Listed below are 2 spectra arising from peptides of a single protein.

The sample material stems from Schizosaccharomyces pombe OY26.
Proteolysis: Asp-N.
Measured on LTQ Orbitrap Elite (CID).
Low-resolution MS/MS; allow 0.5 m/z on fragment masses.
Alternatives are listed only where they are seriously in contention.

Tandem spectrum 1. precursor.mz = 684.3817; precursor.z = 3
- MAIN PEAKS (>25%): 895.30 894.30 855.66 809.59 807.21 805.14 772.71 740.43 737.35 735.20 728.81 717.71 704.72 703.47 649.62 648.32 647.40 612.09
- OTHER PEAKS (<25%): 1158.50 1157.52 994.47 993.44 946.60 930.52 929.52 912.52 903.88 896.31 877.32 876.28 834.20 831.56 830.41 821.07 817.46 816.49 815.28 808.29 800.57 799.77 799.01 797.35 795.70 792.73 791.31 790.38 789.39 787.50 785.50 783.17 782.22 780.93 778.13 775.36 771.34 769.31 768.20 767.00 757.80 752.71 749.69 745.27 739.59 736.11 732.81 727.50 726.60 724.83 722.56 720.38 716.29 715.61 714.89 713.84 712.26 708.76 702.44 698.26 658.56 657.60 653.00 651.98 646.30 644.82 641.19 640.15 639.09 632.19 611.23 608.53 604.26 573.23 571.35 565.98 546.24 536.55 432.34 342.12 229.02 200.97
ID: DILIKKAYLVSC[Carbamidomethyl]TNGRLS (99%)
Peaks accounted for:
- y8, 894.30
- y6, 647.40
- b17^3+, 649.62
- y7, 807.21
- y8 M+1, 895.30
- y15^2+, 855.66
- y14^2+, 799.01
- y5, 546.24
- y7 M+1, 808.29
- b3, 342.12
- y9, 993.44
- a2 or y2-H2O, 200.97
- b2, 229.02
- y4, 432.34
- b10, 1157.52
- y9 M+1, 994.47
- b10 M+1, 1158.50

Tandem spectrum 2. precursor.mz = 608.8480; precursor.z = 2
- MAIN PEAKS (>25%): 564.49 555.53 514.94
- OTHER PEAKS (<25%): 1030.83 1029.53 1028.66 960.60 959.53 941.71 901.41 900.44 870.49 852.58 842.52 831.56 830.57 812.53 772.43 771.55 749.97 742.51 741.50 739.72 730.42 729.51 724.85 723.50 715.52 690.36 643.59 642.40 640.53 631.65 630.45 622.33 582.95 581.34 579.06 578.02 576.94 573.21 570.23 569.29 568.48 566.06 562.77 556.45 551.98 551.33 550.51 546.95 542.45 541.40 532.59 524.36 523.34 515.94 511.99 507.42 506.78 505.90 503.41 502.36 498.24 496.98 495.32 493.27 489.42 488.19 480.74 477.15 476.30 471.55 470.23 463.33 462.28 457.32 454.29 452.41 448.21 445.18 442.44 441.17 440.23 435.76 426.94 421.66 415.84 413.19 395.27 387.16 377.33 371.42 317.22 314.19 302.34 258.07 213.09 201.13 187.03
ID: DAAETVKGKKVA (99%)
Peaks accounted for:
- b11^2+, 564.49
- b11-H2O^2+, 555.53
- b10^2+, 514.94
- y11^2+, 551.33
- y8, 830.57
- y9-H2O^2+, 471.55
- y6, 630.45
- b9, 900.44
- b6-H2O, 569.29
- y11-H2O^2+, 542.45
- y5, 502.36
- y7, 729.51
- b3, 258.07
- b9 M+1, 901.41
- b10, 1028.66
- y8 M+1, 831.56
- b2, 187.03
- y3, 317.22
- b5-H2O, 470.23
- b5, 488.19
- b4, 387.16
- y9, 959.53
- y5 M+1, 503.41
- b10 M+1, 1029.53
- y9 M+1, 960.60
- y7 M+1, 730.42
- b6-H2O M+1, 570.23
- y8-H2O, 812.53

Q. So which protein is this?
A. Homoaconitase, mitochondrial (lys2, Q9UT74).

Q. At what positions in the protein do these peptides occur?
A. DILIKKAYLVSCTNGRLS (366-383), DAAETVKGKKVA (387-398).

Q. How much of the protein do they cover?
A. Out of 721 residues, 30; that is 4%.